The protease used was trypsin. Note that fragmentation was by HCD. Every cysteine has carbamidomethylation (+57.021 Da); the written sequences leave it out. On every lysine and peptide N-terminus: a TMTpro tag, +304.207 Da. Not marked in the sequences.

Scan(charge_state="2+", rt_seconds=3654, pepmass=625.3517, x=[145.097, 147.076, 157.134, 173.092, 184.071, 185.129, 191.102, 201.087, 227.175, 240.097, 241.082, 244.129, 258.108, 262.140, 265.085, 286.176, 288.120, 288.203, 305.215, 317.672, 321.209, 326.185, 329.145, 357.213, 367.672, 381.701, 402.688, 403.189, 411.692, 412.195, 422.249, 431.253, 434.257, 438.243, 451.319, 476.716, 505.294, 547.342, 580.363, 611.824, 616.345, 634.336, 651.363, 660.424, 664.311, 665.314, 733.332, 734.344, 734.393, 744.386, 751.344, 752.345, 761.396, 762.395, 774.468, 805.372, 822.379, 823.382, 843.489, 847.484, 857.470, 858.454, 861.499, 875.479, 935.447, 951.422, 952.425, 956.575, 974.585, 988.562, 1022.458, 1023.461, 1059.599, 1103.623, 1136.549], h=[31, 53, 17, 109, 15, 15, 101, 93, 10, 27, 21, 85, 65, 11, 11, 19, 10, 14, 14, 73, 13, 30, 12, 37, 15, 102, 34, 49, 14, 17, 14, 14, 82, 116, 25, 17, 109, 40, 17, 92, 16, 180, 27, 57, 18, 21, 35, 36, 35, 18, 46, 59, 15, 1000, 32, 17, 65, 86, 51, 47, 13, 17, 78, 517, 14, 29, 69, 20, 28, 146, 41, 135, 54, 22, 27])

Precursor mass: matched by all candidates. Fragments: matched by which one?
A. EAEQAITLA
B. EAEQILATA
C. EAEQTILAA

The answer is B, EAEQILATA.

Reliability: confident, 99%
Fragment matches: 191.102 [y2], 262.140 [y3], 434.257 [b1], 505.294 [b2], 634.336 [b3], 762.395 [b4], 875.479 [b5], 988.562 [b6], 1059.599 [b7], 173.092 [y2-H2O], 244.129 [y3-H2O], 357.213 [y4-H2O], 744.386 [b4-H2O], 857.470 [b5-H2O], 858.454 [b5-NH3], 847.484 [a5], 616.345 [parent-H2O(2+)], 157.134 [int LA-CO], 185.129 [int LA], 201.087 [int AE], 227.175 [int IL], 240.097 [int EQ-H2O], 258.108 [int EQ], 286.176 [int LAT], 329.145 [int AEQ], 305.215 [intact tag]